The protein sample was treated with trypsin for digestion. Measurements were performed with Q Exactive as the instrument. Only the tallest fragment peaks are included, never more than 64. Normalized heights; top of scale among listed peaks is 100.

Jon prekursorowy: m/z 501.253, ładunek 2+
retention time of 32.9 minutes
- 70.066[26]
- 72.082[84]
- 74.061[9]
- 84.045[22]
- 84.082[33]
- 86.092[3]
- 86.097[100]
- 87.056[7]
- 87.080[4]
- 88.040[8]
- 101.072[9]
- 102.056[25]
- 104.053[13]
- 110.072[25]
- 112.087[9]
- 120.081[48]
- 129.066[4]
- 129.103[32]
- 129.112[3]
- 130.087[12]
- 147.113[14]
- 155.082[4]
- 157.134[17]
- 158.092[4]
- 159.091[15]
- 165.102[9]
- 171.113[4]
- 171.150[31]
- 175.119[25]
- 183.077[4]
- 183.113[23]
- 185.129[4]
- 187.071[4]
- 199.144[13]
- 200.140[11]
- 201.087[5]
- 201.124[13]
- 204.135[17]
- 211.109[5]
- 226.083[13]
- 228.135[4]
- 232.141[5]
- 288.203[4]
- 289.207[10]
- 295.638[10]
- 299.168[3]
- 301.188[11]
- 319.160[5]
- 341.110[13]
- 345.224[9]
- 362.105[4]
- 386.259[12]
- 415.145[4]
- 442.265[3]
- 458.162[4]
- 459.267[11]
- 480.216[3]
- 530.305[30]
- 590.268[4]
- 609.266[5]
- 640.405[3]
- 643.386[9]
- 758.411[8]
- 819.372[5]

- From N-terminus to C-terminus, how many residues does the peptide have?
  It contains 9 residues.

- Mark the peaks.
  175.119: y1 +R, 232.141: y2 +G, 345.224: y3 +L, 459.267: y4 +N, 530.305: y5 +A, 643.386: y6 +L, 758.411: y7 +D, 158.092: y1-17, 226.083: b2-18, 341.110: b3-18, 102.056: a1, 299.168: int(LAN), 84.045: imm E-18, 86.097: imm L/I, 87.056: imm N, 88.040: imm D, 112.087: imm R-17, 129.112: imm R

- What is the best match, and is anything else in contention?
    ENDLANLGR [99%]

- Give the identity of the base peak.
  m/z 86.097 is due to imm L/I, that is, the immonium ion of leucine or isoleucine.

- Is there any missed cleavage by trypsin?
  No, none.

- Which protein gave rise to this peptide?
  Type II secretion system protein (Pden_2389, A1B4N4), residues 41 to 49.

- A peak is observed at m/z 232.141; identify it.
  Assignment for m/z 232.141: y2, i.e. the last 2 residues (GR), charge 1+.